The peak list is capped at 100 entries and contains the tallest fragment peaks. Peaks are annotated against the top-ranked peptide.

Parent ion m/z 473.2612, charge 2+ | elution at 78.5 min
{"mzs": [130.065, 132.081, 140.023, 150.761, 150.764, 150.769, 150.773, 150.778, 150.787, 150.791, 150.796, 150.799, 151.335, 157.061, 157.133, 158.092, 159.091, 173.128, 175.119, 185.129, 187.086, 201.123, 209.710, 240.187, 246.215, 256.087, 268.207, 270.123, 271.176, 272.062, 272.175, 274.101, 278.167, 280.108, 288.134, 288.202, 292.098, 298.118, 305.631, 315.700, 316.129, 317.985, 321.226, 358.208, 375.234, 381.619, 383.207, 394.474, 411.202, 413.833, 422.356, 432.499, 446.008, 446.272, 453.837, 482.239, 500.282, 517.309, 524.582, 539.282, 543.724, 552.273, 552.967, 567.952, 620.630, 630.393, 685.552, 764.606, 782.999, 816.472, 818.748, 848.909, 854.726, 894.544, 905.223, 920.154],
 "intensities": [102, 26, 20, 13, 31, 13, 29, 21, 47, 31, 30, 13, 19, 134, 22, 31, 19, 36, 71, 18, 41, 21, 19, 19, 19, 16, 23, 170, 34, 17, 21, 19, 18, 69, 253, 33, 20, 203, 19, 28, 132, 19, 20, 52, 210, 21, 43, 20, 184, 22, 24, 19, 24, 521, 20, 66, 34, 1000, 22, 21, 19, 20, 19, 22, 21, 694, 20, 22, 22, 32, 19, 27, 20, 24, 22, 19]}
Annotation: y1 175.119; y2 288.202; y3 375.234; y4 446.272; y5 517.309; y6 630.393; y6^2 315.700; y7 816.472; b2 316.129; y1-NH3 158.092; y2-NH3 271.176; y3-NH3 358.208; y5-NH3 500.282; b2-H2O 298.118; b3-H2O 411.202; b4-H2O 482.239; a2 288.134; internal-LA-CO 157.133; internal-SL-CO 173.128; internal-LA 185.129; internal-SL 201.123; immonium W 159.091
Match: EWLAASLR, probability 99%
Chemical formula: C43H68N12O12 | Precursor mass error: -0.1 ppm | Bond coverage: 7 of 7 | From protein: glutamate synthase (ferredoxin) (CHLRE_12g514050v5, A0A2K3D3L7) | Observed mass: 944.508 Da | Order not shown by the fragments: none

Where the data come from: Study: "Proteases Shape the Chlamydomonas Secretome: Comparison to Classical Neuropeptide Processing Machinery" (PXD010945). Source species: Chlamydomonas reinhardtii. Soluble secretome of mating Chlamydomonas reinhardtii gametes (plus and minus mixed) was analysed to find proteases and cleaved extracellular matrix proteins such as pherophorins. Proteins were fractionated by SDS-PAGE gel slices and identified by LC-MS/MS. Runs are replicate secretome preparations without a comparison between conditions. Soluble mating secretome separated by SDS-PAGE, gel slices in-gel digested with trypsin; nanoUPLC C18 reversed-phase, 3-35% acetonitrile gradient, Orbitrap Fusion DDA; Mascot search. The sample: material: soluble secretome of mating gametes; extract: SDS-PAGE gel slice, tryptic digest. The protease used was trypsin. The peptides were measured on Orbitrap Fusion.